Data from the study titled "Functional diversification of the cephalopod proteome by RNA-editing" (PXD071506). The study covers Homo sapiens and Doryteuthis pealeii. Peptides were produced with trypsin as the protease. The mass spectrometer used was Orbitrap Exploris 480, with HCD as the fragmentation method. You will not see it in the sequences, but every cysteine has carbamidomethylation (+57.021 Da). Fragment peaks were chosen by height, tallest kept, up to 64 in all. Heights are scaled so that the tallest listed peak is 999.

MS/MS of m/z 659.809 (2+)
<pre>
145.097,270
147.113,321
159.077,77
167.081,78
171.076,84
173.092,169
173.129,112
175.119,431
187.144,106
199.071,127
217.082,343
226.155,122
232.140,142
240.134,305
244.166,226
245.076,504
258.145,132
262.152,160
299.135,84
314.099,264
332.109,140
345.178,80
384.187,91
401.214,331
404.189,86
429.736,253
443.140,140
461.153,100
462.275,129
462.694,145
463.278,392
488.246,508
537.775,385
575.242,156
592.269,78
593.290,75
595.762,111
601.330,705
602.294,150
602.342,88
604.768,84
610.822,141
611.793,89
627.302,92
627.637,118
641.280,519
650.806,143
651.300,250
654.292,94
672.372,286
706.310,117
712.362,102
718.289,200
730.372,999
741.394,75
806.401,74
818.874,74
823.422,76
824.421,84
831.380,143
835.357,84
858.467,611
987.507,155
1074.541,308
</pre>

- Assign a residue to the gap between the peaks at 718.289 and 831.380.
  The peaks are 113.091 apart, matching leucine or isoleucine (L/I) with residue mass 113.084.

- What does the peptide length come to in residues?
  Residue count: 11.

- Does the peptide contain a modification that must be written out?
  No modifications to list.

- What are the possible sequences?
  - DESEKELSPER (very strong)

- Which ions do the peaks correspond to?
  730.372 -> y6, 601.330 -> y5, 858.467 -> y7, 488.246 -> y4, 245.076 -> b2, 175.119 -> y1, 537.775 -> y9^2, 217.082 -> a2, 401.214 -> y3, 1074.541 -> y9, 240.134 -> internal EK-18, 314.099 -> b3-18, 429.736 -> y7^2, 651.300 -> p-17^2, 718.289 -> b6, 987.507 -> y8, 602.294 -> y10^2, 831.380 -> b7, 650.806 -> p-18^2, 443.140 -> b4-18, 332.109 -> b3, 258.145 -> internal EK, 712.362 -> y6-18, 461.153 -> b4, 384.187 -> y3-17, 345.178 -> internal SEK, 593.290 -> y10-18^2

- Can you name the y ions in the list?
  y1, y3, y4, y5, y6, y7, y8, y9 and y10.

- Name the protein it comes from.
  Neurofilament protein (NF220, Q25388, Doryteuthis pealeii), residues 815 to 825.

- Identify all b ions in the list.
  b2, b3, b4, b6 and b7.